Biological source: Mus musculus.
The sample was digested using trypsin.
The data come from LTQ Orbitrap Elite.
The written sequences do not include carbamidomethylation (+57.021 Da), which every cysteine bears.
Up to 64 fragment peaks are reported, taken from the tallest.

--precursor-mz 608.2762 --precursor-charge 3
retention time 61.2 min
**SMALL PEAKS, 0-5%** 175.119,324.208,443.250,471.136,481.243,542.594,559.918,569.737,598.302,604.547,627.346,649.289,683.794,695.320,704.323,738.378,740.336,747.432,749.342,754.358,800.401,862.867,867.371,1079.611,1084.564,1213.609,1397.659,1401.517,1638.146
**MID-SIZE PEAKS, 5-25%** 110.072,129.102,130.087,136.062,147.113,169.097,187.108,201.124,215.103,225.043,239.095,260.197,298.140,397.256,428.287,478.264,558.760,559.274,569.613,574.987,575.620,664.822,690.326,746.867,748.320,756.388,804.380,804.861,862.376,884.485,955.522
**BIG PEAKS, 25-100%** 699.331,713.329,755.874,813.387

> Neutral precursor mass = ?
Result 1821.807 Da; calc: (m/z − 1.00728) × 3.

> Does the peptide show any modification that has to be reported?
Yes. What should be reported: phosphorylation on S4.

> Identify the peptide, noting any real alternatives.
VDLS(+79.97)DEEAKETEHLK
Estimated probability: 99%

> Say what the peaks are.
813.387 -> y14-H3PO4²⁺; 755.874 -> y13-H3PO4²⁺; 699.331 -> y12-H3PO4²⁺; 862.376 -> y14²⁺; 215.103 -> b2; 187.108 -> a2; 804.861 -> y13²⁺; 129.102 -> y1-H2O; 664.822 -> y11²⁺; 756.388 -> y6; 748.320 -> y12²⁺; 575.620 -> parent-H3PO4³⁺; 110.072 -> immonium H; 260.197 -> y2; 147.113 -> y1; 955.522 -> y8; 478.264 -> y8²⁺; 397.256 -> y3; 130.087 -> y1-NH3; 884.485 -> y7; 598.302 -> y10-H2O²⁺; 627.346 -> y5; 1084.564 -> y9; 1397.659 -> y12-H3PO4; 1213.609 -> y10; 738.378 -> y6-H2O; 481.243 -> int TEHL

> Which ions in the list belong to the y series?
y1, y2, y3, y5, y6, y7, y8, y9, y10, y11, y12, y13 and y14.

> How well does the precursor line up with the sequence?
The error is +1.9 ppm relative to the theoretical m/z of 608.2751.

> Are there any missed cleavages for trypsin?
Yes: after K9 (1 in all).

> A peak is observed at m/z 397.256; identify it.
The peak at m/z 397.256 comes from y3, that is, the last 3 residues (HLK), charge 1+.